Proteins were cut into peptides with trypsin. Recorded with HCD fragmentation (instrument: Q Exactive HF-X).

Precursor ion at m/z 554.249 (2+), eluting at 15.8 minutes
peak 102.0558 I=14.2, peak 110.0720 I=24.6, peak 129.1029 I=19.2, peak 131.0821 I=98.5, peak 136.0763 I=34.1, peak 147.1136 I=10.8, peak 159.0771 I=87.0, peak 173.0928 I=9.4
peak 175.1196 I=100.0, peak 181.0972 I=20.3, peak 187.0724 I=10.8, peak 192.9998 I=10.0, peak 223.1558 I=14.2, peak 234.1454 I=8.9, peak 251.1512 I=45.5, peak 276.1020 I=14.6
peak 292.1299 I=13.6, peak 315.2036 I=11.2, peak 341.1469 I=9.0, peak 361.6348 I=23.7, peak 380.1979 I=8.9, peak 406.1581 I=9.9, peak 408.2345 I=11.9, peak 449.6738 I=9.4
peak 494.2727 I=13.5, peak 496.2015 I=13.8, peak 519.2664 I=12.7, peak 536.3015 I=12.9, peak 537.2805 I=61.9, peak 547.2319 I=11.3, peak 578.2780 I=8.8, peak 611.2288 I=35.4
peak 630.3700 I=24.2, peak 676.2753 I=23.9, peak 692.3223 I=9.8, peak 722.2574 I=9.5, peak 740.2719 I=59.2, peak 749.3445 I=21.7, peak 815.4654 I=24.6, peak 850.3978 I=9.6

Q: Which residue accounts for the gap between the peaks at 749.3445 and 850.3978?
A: The distance between the peaks is 101.0533, which fits the residue mass of threonine (T), 101.0477.

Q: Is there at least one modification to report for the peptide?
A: Negative.

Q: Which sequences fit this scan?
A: {"EGATGNSDAASK": "99%"}

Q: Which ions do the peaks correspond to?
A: 147.1136 -> y1; 234.1454 -> y2; 578.2780 -> y6; 692.3223 -> y7; 749.3445 -> y8; 850.3978 -> y9; 187.0724 -> b2; 129.1029 -> y1-H2O; 341.1469 -> b4-H2O; 102.0558 -> a1; 159.0771 -> a2

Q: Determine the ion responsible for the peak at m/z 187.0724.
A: What appears at m/z 187.0724 is b2, namely the first 2 residues (EG), charge 1+.

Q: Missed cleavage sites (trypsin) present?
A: None were missed.

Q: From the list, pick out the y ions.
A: y1, y2, y6, y7, y8 and y9.

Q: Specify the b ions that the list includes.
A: b2.